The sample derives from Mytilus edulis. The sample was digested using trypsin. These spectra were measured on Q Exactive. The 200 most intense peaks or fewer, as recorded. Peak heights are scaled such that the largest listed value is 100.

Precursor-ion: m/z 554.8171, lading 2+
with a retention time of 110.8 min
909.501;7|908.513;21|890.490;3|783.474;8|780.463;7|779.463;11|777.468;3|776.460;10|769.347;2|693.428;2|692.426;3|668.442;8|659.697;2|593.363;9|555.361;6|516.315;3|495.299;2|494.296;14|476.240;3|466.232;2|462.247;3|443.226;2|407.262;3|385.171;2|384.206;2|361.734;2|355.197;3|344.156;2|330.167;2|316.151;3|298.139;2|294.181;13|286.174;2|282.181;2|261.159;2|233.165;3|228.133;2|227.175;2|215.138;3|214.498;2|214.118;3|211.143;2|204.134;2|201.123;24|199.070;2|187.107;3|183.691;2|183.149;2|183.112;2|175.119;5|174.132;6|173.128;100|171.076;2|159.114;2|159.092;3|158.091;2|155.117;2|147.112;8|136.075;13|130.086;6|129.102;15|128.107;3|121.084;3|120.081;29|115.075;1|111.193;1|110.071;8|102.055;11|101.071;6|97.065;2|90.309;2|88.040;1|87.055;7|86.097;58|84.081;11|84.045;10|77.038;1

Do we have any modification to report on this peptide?
No modification to report.

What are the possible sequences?
1. SLESVVSIFK	high

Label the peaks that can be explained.
E-H2O immonium = 84.045; K-NH3 immonium = 84.081; L/I immonium = 86.097; E immonium = 102.055; F immonium = 120.081; F immonium iso1 = 121.084; y1-H2O = 129.102; y1-NH3 = 130.086; y1 = 147.112; SV-CO internal = 159.114; a2 = 173.128; a2 iso1 = 174.132; b2-H2O = 183.112; SV internal = 187.107; b2 = 201.123; IF-CO internal = 233.165; IF internal = 261.159; SVV internal = 286.174; y2 = 294.181; ESV-H2O internal = 298.139; ESV internal = 316.151; b3 = 330.167; y3 = 407.262; y4 = 494.296; y4 iso1 = 495.299; y5 = 593.363; y6 = 692.426; y6 iso1 = 693.428; y7 = 779.463; y7 iso1 = 780.463; y8-H2O = 890.490; y8 = 908.513

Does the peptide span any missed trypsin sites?
Count: 0.

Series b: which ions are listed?
b2 and b3.

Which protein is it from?
chitin synthase (MEDL_11281, A0A8S3QJA1), residues 849 to 858 (shared; other genes: 2).

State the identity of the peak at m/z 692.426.
m/z: 692.426 | Ion: y6 | Description: the last 6 residues (VVSIFK), charge 1+